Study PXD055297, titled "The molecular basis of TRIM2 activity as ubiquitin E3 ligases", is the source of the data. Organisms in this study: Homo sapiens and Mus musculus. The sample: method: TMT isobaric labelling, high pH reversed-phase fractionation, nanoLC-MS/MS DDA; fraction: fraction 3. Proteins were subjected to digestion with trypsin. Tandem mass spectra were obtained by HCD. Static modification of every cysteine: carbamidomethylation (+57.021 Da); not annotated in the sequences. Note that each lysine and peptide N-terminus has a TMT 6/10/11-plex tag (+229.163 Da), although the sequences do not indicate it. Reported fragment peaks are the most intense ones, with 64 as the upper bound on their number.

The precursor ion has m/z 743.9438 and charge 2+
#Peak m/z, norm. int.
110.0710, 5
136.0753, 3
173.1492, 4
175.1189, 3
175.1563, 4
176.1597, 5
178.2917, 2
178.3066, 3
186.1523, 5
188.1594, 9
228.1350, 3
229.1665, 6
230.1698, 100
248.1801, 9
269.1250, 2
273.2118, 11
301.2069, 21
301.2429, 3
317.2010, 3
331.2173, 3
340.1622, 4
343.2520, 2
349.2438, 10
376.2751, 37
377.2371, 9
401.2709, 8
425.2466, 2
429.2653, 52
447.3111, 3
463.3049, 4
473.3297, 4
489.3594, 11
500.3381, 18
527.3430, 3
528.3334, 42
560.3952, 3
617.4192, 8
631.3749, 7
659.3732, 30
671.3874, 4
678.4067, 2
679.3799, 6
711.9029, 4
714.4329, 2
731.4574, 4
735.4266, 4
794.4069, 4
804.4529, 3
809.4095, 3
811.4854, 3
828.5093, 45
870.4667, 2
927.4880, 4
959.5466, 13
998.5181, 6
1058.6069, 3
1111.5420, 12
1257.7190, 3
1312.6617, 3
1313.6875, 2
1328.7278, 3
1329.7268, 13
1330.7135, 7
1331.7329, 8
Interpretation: AQVMPNGALK - 99%
Modifications: only the fixed ones; Elemental formula: C60[13C]8H117N15[15N]2O17S; Explained intensity: 71%; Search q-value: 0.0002; Organism: Mus musculus; Measured neutral mass: 1485.873 Da
Peak assignments: internal QV = 228.14, whole tag = 230.17, internal PNG = 269.13, a1 = 273.21, b1 = 301.21, internal PNGA = 340.16, y1 = 376.28, a2 = 401.27, b2 = 429.27, y2 = 489.36, a3 = 500.34, b3 = 528.33, y3 = 560.40, y4 = 617.42, a4 = 631.37, b4 = 659.37, y5-17 = 714.43, y5 = 731.46, parent-17^2+ = 735.43, y6-17 = 811.49, y6 = 828.51, b6 = 870.47, b7 = 927.49, y7 = 959.55, b8 = 998.52, y8 = 1058.61